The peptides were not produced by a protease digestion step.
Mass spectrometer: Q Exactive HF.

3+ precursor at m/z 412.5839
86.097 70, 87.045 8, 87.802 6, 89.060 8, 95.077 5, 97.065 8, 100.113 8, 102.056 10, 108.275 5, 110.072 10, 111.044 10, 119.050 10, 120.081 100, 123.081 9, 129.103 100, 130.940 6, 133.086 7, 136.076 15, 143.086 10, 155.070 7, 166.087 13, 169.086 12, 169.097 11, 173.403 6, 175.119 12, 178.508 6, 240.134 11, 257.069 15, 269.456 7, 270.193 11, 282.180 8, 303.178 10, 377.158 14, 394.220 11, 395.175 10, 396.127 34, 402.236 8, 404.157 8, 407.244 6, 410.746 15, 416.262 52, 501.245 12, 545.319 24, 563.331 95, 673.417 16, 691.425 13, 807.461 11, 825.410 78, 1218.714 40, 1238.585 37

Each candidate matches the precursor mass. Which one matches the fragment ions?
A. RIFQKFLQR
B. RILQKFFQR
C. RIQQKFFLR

A fits best. Per candidate, the matched b and y ions number 9 for A, 3 for B and 2 for C.

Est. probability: 99%
Peak annotations: imm L/I at 86.10, imm F at 120.08, y1 at 175.12, b2 at 270.19, y2 at 303.18, b6-NH3^2 at 402.24, b6^2 at 410.75, y3 at 416.26, b4 at 545.32, y4 at 563.33, b5 at 673.42, y5 at 691.43